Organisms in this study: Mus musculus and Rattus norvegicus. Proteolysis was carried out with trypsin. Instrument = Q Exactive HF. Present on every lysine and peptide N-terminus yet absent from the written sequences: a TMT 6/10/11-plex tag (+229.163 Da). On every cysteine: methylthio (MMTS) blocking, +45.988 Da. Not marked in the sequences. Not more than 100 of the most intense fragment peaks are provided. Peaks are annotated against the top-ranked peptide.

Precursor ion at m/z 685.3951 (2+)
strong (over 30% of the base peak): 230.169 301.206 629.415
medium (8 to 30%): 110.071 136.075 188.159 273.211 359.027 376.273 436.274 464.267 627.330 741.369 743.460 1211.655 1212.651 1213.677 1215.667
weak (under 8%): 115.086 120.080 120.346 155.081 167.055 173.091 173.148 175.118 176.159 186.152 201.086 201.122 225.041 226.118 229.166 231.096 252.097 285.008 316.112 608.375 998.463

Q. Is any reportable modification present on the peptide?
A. Negative.

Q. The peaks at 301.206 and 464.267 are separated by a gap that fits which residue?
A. With a residue mass of 163.063, tyrosine (Y) matches the gap of 163.061.

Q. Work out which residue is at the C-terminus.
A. It is lysine (K).

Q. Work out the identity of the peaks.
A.
ion	m/z
immonium Y	136.075
internal PG	155.081
whole tag	230.169
a1	273.211
b1	301.206
y1	376.273
a2	436.274
b2	464.267
b3	627.330
y4	629.415
b4	741.369
y5	743.460

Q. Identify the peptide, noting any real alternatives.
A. AYYNPGVK
Confidence: 0.99